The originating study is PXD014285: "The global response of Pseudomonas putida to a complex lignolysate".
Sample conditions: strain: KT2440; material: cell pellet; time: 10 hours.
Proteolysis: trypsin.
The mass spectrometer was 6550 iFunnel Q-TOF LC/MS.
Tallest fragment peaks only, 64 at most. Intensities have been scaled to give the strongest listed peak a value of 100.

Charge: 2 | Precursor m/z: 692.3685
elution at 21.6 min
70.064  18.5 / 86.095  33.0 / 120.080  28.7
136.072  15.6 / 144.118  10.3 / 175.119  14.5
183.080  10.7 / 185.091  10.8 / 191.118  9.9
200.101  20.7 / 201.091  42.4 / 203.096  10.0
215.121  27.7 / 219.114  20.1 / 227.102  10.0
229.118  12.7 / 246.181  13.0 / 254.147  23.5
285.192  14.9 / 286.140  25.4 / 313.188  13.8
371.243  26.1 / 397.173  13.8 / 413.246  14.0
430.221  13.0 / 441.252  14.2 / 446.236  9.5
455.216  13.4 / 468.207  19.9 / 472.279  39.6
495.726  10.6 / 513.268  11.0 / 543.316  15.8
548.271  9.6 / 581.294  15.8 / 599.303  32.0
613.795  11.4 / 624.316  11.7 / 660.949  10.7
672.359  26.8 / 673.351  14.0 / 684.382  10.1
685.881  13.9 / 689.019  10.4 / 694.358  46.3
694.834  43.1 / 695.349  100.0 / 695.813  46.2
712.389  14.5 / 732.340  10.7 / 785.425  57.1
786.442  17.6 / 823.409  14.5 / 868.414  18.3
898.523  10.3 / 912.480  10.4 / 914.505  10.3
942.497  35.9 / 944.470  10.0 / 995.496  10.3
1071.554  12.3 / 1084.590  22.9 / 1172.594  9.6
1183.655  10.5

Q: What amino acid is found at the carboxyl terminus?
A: It is lysine (K).

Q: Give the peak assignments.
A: 246.181 = y2 | 472.279 = y4 | 543.316 = y5 | 672.359 = y6 | 898.523 = y8 | 1084.590 = y10 | 1183.655 = y11 | 599.303 = b6 | 712.389 = b7 | 912.480 = b9 | 441.252 = y8-17^2 | 397.173 = b4-18 | 468.207 = b5-18 | 581.294 = b6-18 | 823.409 = b8-18 | 286.140 = internal AVD | 70.064 = Imm-P | 86.095 = Imm-L/I

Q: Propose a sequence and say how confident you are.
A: EAVDALIEAPEVK (prob. 0.99)